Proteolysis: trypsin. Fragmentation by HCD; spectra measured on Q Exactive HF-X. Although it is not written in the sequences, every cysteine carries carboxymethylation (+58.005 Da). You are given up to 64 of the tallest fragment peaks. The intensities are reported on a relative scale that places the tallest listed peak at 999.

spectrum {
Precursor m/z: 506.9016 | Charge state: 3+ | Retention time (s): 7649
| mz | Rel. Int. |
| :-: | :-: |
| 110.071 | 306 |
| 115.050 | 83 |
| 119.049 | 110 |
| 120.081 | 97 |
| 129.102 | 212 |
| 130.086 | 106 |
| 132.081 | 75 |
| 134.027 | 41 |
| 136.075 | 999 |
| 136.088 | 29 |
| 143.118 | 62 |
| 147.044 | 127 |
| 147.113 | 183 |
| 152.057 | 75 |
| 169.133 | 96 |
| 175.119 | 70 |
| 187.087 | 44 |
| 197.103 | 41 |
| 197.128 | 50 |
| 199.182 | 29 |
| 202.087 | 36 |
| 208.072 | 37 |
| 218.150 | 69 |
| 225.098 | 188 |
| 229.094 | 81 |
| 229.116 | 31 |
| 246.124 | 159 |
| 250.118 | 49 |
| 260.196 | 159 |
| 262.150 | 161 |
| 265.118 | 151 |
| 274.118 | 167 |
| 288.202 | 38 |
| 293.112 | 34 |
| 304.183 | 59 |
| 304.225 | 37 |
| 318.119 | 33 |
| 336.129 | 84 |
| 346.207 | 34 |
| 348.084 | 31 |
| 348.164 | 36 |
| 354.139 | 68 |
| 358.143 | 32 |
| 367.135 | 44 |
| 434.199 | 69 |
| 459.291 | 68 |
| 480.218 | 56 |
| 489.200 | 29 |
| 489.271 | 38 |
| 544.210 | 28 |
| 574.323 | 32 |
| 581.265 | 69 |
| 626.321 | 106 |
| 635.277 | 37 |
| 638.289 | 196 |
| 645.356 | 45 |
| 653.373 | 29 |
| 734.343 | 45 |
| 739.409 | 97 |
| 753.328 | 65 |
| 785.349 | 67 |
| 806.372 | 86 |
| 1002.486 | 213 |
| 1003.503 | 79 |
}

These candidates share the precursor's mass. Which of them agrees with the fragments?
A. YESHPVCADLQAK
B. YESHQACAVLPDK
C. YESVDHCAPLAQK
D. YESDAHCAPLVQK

Option A, YESHPVCADLQAK. Totals of matched b and y ions: 9 for A, 3 for B, 4 for C and 2 for D.

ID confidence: confident, 99%
Annotated peaks:
136.075,immonium Y
110.071,immonium H
1002.486,y9
129.102,y1-H2O
147.113,y1
265.118,a2
130.086,y1-NH3
806.372,y7
336.129,int(ESH-H2O)
218.150,y2
354.139,int(ESH)
459.291,y4
645.356,y6
348.164,b6-H2O++
346.207,y3
293.112,b2
358.143,int(PVC)
574.323,y5
348.084,int(CAD)
544.210,int(PVCAD)